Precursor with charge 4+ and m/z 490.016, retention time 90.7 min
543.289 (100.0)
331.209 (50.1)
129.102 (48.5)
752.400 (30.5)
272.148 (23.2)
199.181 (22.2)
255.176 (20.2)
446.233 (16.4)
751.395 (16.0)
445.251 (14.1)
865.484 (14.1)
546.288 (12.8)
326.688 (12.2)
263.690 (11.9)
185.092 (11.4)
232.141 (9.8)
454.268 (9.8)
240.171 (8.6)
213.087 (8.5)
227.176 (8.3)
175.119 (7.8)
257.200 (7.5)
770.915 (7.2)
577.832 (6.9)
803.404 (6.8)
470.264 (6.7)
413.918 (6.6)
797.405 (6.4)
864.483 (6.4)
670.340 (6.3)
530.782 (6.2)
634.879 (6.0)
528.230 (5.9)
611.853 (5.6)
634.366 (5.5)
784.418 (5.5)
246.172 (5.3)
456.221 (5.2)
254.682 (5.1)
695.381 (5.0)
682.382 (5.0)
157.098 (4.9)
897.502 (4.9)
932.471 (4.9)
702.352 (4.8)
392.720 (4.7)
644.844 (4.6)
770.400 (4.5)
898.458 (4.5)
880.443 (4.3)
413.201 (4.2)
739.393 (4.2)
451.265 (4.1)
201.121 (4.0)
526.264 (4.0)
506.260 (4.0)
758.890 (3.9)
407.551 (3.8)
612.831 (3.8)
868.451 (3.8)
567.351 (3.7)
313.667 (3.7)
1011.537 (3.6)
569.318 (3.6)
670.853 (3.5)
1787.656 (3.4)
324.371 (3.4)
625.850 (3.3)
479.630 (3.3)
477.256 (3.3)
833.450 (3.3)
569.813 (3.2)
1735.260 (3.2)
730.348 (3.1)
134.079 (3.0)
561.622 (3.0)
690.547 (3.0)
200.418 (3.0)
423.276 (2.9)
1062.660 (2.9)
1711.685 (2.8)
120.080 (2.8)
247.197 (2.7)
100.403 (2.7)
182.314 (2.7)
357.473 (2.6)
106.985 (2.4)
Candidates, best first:
  KKPSLDDLKELM[Oxidation]PDVGR (prob. 99%)
Molecular formula: C84H145N23O28S; Calculated mass: 1956.0350 Da; Share of listed intensity explained: 54%; Source protein: Probable E3 ubiquitin-protein ligase HERC4 (HERC4, Q5GLZ8)
Explained peaks:
ion	m/z
b2^2	129.102
int(VG)	157.098
y1	175.119
int(PS)	185.092
int(PD)	213.087
y2	232.141
b2-17	240.171
b2	257.200
y5^2	272.148
b6-17^2	326.688
y3	331.209
b7^2	392.720
int(PSLD)	413.201
b4-18	423.276
y4	446.233
y13^3	506.260
y5-17	526.264
int(PSLDD)	528.230
y9^2	530.782
y5	543.289
b10-17^2	569.318
b10^2	577.832
y11-64^2	612.831
b11-17^2	625.850
b11^2	634.366
y11^2	644.844
y12^2	702.352
y13^2	758.890
b7	784.418
y7	803.404
y8-64	868.451
b8	897.502

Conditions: Sampled organism(s): Homo sapiens. The peptides result from digestion with trypsin. The peptide ions were fragmented by HCD.